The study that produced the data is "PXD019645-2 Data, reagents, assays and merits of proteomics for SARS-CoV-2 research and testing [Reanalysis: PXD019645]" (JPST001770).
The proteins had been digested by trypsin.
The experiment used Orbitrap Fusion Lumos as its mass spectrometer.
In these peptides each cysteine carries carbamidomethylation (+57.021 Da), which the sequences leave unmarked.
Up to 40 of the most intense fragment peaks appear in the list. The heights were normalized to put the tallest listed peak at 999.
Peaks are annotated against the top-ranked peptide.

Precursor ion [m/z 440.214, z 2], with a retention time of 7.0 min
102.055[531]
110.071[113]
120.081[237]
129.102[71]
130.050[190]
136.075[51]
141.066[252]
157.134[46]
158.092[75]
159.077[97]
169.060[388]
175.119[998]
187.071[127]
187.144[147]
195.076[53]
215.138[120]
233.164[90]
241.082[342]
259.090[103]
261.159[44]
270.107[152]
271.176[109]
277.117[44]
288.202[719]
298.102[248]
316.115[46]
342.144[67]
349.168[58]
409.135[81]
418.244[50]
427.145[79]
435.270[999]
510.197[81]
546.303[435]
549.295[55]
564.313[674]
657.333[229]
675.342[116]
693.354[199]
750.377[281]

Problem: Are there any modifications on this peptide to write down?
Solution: Nope.

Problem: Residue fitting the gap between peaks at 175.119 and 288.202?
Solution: The gap amounts to 113.083; the matching residue is leucine or isoleucine (L/I) at residue mass 113.084.

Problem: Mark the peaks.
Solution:
y3: 435.270
y1: 175.119
y2: 288.202
y4: 564.313
a1: 102.055
y4-H2O: 546.303
b2-H2O: 169.060
int EE-H2O: 241.082
y6: 750.377
b3-H2O: 298.102
immonium F: 120.081
y5: 693.354
b2: 187.071
y5-H2O: 675.342
y2-NH3: 271.176
int EE: 259.090
a2: 159.077
int FI-CO: 233.164
b4-H2O: 427.145
y1-NH3: 158.092
y3-NH3: 418.244
b3: 316.115
int FI: 261.159
int EF: 277.117

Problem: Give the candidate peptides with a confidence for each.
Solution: EGEEFIR
Est. probability: 99%

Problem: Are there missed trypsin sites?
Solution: None were missed.

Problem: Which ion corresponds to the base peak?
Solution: mz=435.270; ion=y3; description=the last 3 residues (FIR), charge 1+

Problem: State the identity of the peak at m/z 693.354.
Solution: m/z 693.354, ion y5, the last 5 residues (EEFIR), charge 1+.

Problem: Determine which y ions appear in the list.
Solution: y1, y2, y3, y4, y5 and y6.